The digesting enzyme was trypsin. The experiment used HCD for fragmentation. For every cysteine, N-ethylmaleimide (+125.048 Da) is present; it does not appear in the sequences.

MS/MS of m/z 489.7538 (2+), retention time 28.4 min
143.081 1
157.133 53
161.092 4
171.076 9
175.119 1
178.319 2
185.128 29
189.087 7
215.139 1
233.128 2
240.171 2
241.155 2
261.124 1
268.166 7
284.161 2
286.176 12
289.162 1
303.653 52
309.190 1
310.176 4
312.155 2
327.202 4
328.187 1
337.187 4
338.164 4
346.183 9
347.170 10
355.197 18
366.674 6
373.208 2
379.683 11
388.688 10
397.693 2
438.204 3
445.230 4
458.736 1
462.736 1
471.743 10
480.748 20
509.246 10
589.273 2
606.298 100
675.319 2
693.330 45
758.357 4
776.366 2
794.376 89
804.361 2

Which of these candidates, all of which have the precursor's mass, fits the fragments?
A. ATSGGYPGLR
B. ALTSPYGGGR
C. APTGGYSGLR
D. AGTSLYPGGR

B
How many b and y ions does each candidate match? 1 for A, 13 for B, 1 for C and 2 for D.

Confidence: very strong
Peak identities:
- a(2)+, 157.133
- int TS-CO, 161.092
- int TS-H2O, 171.076
- y(1)+, 175.119
- b(2)+, 185.128
- int TS, 189.087
- int LT, 215.139
- int PY-CO, 233.128
- int PY, 261.124
- b(3)-H2O+, 268.166
- b(3)+, 286.176
- y(3)+, 289.162
- y(6)++, 303.653
- y(7)-H2O++, 338.164
- y(4)+, 346.183
- y(7)++, 347.170
- b(4)-H2O+, 355.197
- b(4)+, 373.208
- y(8)-H2O++, 388.688
- y(8)++, 397.693
- y(9)-H2O++, 445.230
- precursor-H2O++, 480.748
- y(5)+, 509.246
- y(6)-NH3+, 589.273
- y(6)+, 606.298
- y(7)-H2O+, 675.319
- y(7)+, 693.330
- y(8)-H2O+, 776.366
- y(8)+, 794.376